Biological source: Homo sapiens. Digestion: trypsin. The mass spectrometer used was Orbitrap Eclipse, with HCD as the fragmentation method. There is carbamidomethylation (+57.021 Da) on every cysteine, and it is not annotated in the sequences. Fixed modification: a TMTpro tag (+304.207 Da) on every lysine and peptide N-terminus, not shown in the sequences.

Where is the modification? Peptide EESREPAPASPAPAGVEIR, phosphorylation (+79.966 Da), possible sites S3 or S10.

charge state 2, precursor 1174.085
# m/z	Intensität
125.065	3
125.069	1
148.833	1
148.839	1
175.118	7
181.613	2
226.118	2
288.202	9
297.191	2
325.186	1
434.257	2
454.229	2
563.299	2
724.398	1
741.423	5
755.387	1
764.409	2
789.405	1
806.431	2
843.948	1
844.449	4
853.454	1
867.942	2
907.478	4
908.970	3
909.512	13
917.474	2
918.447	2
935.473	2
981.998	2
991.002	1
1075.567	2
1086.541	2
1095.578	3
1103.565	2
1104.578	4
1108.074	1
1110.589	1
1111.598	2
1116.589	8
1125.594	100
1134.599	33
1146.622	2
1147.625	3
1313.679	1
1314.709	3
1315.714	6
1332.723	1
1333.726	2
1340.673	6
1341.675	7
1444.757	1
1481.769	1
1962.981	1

ion(s): b4 at 806.431, b5 at 935.473 and b7 at 1103.565 | fits: S10 | does not fit: S3. The peptide is EESREPAPAS(ph)PAPAGVEIR, with the modification on S10.

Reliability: 0.99
Assignments: {"175.118": "y1", "226.118": "internal PAG", "288.202": "y2", "325.186": "internal PAGV", "434.257": "b1", "454.229": "internal PAGVE", "563.299": "b2", "724.398": "y7-17", "741.423": "y7", "789.405": "b4-17", "806.431": "b4", "843.948": "y17-98^2", "907.478": "a5", "909.512": "y9", "918.447": "b5-17", "935.473": "b5", "1075.567": "a7", "1086.541": "b7-17", "1103.565": "b7", "1146.622": "y12-98", "1314.709": "y14-98", "1340.673": "b10-98", "1341.675": "b10-98+i"}